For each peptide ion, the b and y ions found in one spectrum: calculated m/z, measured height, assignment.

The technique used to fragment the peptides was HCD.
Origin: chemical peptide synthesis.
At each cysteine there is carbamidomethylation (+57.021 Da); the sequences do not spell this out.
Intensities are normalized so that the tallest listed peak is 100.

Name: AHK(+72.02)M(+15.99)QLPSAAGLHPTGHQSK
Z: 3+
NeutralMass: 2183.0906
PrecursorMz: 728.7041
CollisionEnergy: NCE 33
mz: [147.11, 181.61, 209.10, 234.14, 362.20, 399.20, 409.22, 446.23, 526.76, 531.28, 645.83, 657.33, 684.31, 694.36, 715.86, 750.90, 754.38, 797.40, 891.44, 988.50, 1061.55, 1132.59, 1180.58, 1203.62, 1290.65, 1293.66, 1387.71]
I: [4.9, 13.7, 75.0, 12.0, 5.9, 7.3, 36.9, 14.2, 4.2, 5.3, 5.2, 9.4, 9.7, 31.2, 9.6, 4.5, 100.0, 31.9, 14.2, 5.7, 9.8, 5.8, 10.0, 6.8, 4.8, 10.9, 40.6]
assignment: ["y1", "y3++", "b2", "y2", "y3", "b6++", "b3", "y8++", "b9++", "y10++", "y13++", "y6", "b5", "y14++", "b13++", "y15++", "y7", "b6", "y8", "y18++", "y10", "y11", "b11", "y12", "y13", "b12", "y14"]

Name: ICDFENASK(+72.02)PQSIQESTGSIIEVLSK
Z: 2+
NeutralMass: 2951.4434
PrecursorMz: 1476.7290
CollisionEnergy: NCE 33
mz: [234.14, 347.23, 446.30, 575.34, 688.42, 908.49, 945.56, 1133.64, 1262.68, 1390.74, 1815.97]
I: [41.8, 53.8, 26.7, 28.9, 40.7, 26.0, 50.6, 40.2, 32.3, 40.2, 100.0]
assignment: ["y2", "y3", "y4", "y5", "y6", "y17++", "y9", "y11", "y12", "y13", "y17"]

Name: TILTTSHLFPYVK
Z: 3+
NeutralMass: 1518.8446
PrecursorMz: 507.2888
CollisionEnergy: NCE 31
mz: [147.11, 215.14, 246.18, 377.71, 409.24, 429.27, 434.25, 452.26, 495.77, 506.30, 530.32, 546.30, 596.82, 617.35, 653.36, 653.37, 766.45, 903.51, 990.54, 1091.59, 1192.64, 1274.68]
I: [69.4, 63.5, 24.5, 4.1, 3.5, 0.9, 0.9, 19.3, 9.1, 39.4, 0.3, 21.7, 37.3, 1.9, 100.0, 100.0, 11.1, 8.6, 7.4, 8.5, 2.7, 0.3]
assignment: ["y1", "b2", "y2", "b7++", "y3", "b4", "b8++", "y7++", "y8++", "y4", "b5", "y9++", "y10++", "b6", "y11++", "y5", "y6", "y7", "y8", "y9", "y10", "b11"]

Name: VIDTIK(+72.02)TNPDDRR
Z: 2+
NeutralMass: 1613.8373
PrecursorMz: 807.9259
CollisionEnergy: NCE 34
mz: [175.12, 213.16, 328.19, 331.22, 429.23, 446.25, 537.27, 542.32, 593.81, 644.34, 658.33, 701.85, 742.43, 758.39, 843.48, 873.42, 1073.53, 1169.60, 1440.73]
I: [85.8, 28.0, 14.6, 100.0, 40.3, 23.4, 12.4, 7.8, 8.1, 84.2, 6.9, 26.0, 5.5, 15.6, 6.0, 11.5, 8.4, 11.4, 7.6]
assignment: ["y1", "b2", "b3", "y2", "b4", "y3", "y8++", "b5", "y9++", "y10++", "y5", "y11++", "b6", "y12++", "b7", "y7", "y8", "b10", "b12"]

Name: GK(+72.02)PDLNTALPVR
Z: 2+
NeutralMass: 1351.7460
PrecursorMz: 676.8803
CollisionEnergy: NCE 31
mz: [175.12, 258.14, 274.19, 355.20, 371.24, 399.70, 435.22, 484.32, 540.29, 548.31, 555.36, 583.31, 656.41, 770.45, 798.40, 883.54, 998.56, 1095.62]
I: [58.5, 42.7, 0.5, 3.0, 27.4, 2.3, 1.5, 11.8, 3.1, 47.1, 11.3, 1.4, 10.8, 13.0, 9.5, 24.7, 14.6, 100.0]
assignment: ["y1", "b2", "y2", "b3", "y3", "b7++", "b8++", "y4", "b10++", "y10++", "y5", "b5", "y6", "y7", "b7", "y8", "y9", "y10"]

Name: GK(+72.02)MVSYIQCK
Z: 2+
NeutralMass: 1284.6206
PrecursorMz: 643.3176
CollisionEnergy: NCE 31
mz: [147.11, 258.14, 288.15, 389.19, 488.25, 548.29, 575.29, 614.81, 1028.49, 1228.61]
I: [15.3, 100.0, 0.4, 22.4, 3.7, 1.0, 3.2, 0.7, 0.9, 0.2]
assignment: ["y1", "b2", "b5++", "b3", "b4", "y4", "b5", "y9++", "y8", "y9"]

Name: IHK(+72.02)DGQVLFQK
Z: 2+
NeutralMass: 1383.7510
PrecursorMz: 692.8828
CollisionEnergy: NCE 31
mz: [147.11, 251.15, 275.17, 422.24, 451.27, 482.27, 535.32, 567.81, 619.83, 623.31, 634.39, 636.34, 751.37, 819.47, 850.44, 934.50, 963.53, 1110.59, 1134.62, 1238.65, 1271.67]
I: [39.2, 100.0, 28.4, 37.9, 39.8, 2.2, 20.0, 3.0, 1.4, 2.2, 3.8, 73.6, 24.6, 15.2, 50.0, 40.2, 21.2, 4.5, 47.4, 7.3, 1.2]
assignment: ["y1", "b2", "y2", "y3", "b3", "b8++", "y4", "y9++", "b10++", "b5", "y5", "y10++", "b6", "y7", "b7", "y8", "b8", "b9", "y9", "b10", "y10"]

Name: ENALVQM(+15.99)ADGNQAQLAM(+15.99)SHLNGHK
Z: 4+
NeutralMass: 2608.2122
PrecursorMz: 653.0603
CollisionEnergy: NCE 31
mz: [147.11, 244.09, 284.17, 315.13, 396.71, 428.21, 455.24, 505.75, 522.26, 527.28, 562.29, 568.32, 603.29, 626.32, 661.84, 694.99, 705.38, 725.86, 782.89, 792.41, 802.38, 811.40, 827.40, 868.91, 904.43, 939.45, 977.95, 1010.48, 1123.57, 1159.50, 1251.63, 1322.66]
I: [100.0, 68.4, 12.6, 48.0, 10.4, 71.7, 32.4, 43.4, 10.4, 37.1, 41.6, 19.3, 48.3, 43.8, 30.8, 6.2, 1.9, 13.3, 37.1, 33.0, 28.3, 25.5, 3.6, 6.5, 70.6, 5.6, 8.3, 31.8, 21.8, 3.8, 12.9, 3.8]
assignment: ["y1", "b2", "y2", "b3", "y7++", "b4", "y4", "y9++", "y14+++", "b5", "y10++", "y5", "y17+++", "y11++", "y12++", "y19+++", "y6", "y13++", "y14++", "y7", "b7", "y15++", "y23+++", "y16++", "y17++", "y8", "y18++", "y9", "y10", "b11", "y11", "y12"]

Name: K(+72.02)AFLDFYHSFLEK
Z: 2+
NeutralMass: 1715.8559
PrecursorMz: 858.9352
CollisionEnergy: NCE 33
mz: [147.11, 272.16, 276.16, 389.24, 419.23, 532.31, 536.31, 593.28, 623.34, 647.34, 649.82, 723.36, 758.88, 760.40, 923.46, 1070.53, 1181.56, 1185.56, 1298.64, 1328.63, 1441.72, 1445.71, 1516.75, 1570.76]
I: [20.3, 68.2, 14.2, 7.8, 100.0, 3.1, 9.8, 4.5, 27.8, 5.2, 2.8, 5.2, 2.6, 30.0, 16.4, 20.9, 5.5, 40.4, 23.8, 3.0, 4.9, 26.3, 13.2, 3.5]
assignment: ["y1", "b2", "y2", "y3", "b3", "b4", "y4", "y9++", "y5", "b5", "y10++", "y11++", "y12++", "y6", "y7", "y8", "b9", "y9", "y10", "b10", "b11", "y11", "y12", "b12"]

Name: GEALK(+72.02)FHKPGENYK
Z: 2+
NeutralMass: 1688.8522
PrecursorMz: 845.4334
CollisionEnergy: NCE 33
mz: [147.11, 187.07, 258.11, 310.18, 371.19, 424.22, 571.31, 660.34, 707.34, 716.88, 752.40, 772.38, 835.43, 855.44, 972.49, 983.53, 1119.56, 1319.67]
I: [12.9, 24.9, 52.9, 11.5, 10.0, 14.9, 8.8, 21.5, 100.0, 7.5, 10.9, 5.8, 32.9, 18.9, 27.3, 19.9, 32.0, 16.2]
assignment: ["y1", "b2", "b3", "y2", "b4", "y3", "b5", "y10++", "y6", "y11++", "y12++", "b13++", "y7", "b7", "y8", "b8", "y9", "y10"]

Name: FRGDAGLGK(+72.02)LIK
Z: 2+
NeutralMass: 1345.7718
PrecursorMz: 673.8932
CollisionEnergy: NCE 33
mz: [147.11, 260.20, 304.18, 373.28, 476.23, 487.76, 544.30, 547.26, 573.40, 600.36, 604.28, 630.42, 717.37, 743.50, 774.39, 800.52, 871.56, 974.51, 986.59, 1043.61, 1087.59, 1200.67]
I: [51.7, 39.6, 6.5, 13.0, 24.8, 31.1, 9.0, 3.1, 4.6, 3.1, 4.4, 7.5, 14.3, 1.9, 22.8, 5.0, 13.9, 94.9, 1.3, 16.5, 100.0, 41.3]
assignment: ["y1", "y2", "b2", "y3", "b4", "b9++", "b10++", "b5", "y4", "y11++", "b6", "y5", "b7", "y6", "b8", "y7", "y8", "b9", "y9", "y10", "b10", "b11"]

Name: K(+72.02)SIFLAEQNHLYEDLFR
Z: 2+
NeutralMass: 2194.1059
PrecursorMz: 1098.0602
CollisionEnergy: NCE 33
mz: [175.12, 288.16, 401.24, 435.27, 955.49, 1103.57, 1206.59, 1334.65, 1534.73, 1647.81]
I: [100.0, 21.3, 41.7, 20.0, 23.4, 16.9, 31.7, 19.5, 40.9, 18.1]
assignment: ["y1", "b2", "b3", "y3", "y7", "b9", "y9", "y10", "y12", "y13"]

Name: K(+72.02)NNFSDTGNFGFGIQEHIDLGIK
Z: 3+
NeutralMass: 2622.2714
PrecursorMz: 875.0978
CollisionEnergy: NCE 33
mz: [147.11, 260.20, 315.17, 317.22, 429.21, 430.30, 545.33, 576.28, 611.84, 658.41, 685.38, 713.89, 778.34, 787.42, 795.47, 923.48, 924.51, 1024.51, 1052.57, 1098.04, 1165.66, 1222.68, 1369.75, 1426.77, 1573.84, 1744.90]
I: [67.1, 17.1, 100.0, 43.6, 66.1, 82.0, 38.4, 24.1, 8.6, 24.0, 12.2, 11.1, 8.9, 23.4, 41.4, 18.1, 34.3, 11.3, 47.0, 9.8, 11.6, 38.9, 27.9, 66.1, 18.9, 10.6]
assignment: ["y1", "y2", "b2", "y3", "b3", "y4", "y5", "b4", "y11++", "y6", "y12++", "y13++", "b6", "y14++", "y7", "y17++", "y8", "y19++", "y9", "y20++", "y10", "y11", "y12", "y13", "y14", "y16"]

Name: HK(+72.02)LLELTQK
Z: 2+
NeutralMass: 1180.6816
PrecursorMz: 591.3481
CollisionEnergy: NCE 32
mz: [147.11, 245.16, 275.17, 282.68, 338.18, 347.20, 376.22, 403.74, 451.27, 454.27, 489.30, 518.30, 522.82, 564.35, 618.35, 693.39, 731.43, 806.48, 844.51, 907.52, 1035.58, 1044.63]
I: [34.2, 0.3, 20.2, 1.9, 100.0, 7.4, 27.8, 4.1, 13.0, 6.0, 16.2, 3.8, 2.1, 19.1, 13.2, 39.1, 14.8, 21.3, 48.9, 18.8, 5.2, 23.0]
assignment: ["y1", "y4++", "y2", "b4++", "b2", "b5++", "y3", "b6++", "b3", "b7++", "y4", "b8++", "y8++", "b4", "y5", "b5", "y6", "b6", "y7", "b7", "b8", "y8"]